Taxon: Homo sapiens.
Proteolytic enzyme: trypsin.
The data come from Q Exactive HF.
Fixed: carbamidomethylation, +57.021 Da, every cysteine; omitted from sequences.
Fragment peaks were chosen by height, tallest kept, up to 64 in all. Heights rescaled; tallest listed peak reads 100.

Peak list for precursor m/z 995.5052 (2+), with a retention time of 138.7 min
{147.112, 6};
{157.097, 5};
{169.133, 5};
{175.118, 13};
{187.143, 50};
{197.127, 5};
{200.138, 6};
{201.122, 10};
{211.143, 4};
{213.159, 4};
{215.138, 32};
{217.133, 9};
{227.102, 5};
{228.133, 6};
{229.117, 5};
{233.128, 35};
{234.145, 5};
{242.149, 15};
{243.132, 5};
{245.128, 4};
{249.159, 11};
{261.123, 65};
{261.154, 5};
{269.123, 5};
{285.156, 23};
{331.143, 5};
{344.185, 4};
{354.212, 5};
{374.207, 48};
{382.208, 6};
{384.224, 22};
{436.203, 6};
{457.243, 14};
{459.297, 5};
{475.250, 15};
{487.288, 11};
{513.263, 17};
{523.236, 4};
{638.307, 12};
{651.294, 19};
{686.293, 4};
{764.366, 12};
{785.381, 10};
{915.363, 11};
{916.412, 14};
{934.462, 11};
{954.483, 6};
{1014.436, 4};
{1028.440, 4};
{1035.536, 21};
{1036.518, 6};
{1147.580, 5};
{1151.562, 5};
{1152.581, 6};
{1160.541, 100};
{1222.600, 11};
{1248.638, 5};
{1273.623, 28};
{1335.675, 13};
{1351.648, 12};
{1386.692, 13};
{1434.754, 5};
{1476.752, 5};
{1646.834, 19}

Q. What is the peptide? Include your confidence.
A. TLEPYILPFMFYNDVK
Probability correct: 0.99

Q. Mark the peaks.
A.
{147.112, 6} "y1";
{157.097, 5} "?";
{169.133, 5} "?";
{175.118, 13} "?";
{187.143, 50} "a2";
{197.127, 5} "b2-H2O";
{200.138, 6} "?";
{201.122, 10} "?";
{211.143, 4} "?";
{213.159, 4} "?";
{215.138, 32} "b2";
{217.133, 9} "?";
{227.102, 5} "?";
{228.133, 6} "?";
{229.117, 5} "?";
{233.128, 35} "?";
{234.145, 5} "?";
{242.149, 15} "?";
{243.132, 5} "?";
{245.128, 4} "?";
{249.159, 11} "?";
{261.123, 65} "?";
{261.154, 5} "?";
{269.123, 5} "?";
{285.156, 23} "?";
{331.143, 5} "?";
{344.185, 4} "b3";
{354.212, 5} "?";
{374.207, 48} "PYI internal";
{382.208, 6} "?";
{384.224, 22} "?";
{436.203, 6} "?";
{457.243, 14} "y4-H2O";
{459.297, 5} "?";
{475.250, 15} "y4";
{487.288, 11} "PYIL internal";
{513.263, 17} "?";
{523.236, 4} "PFMF internal";
{638.307, 12} "y5";
{651.294, 19} "?";
{686.293, 4} "?";
{764.366, 12} "?";
{785.381, 10} "y6";
{915.363, 11} "?";
{916.412, 14} "y7";
{934.462, 11} "?";
{954.483, 6} "?";
{1014.436, 4} "?";
{1028.440, 4} "?";
{1035.536, 21} "?";
{1036.518, 6} "?";
{1147.580, 5} "?";
{1151.562, 5} "?";
{1152.581, 6} "?";
{1160.541, 100} "y9";
{1222.600, 11} "?";
{1248.638, 5} "?";
{1273.623, 28} "y10";
{1335.675, 13} "?";
{1351.648, 12} "?";
{1386.692, 13} "?";
{1434.754, 5} "?";
{1476.752, 5} "?";
{1646.834, 19} "y13"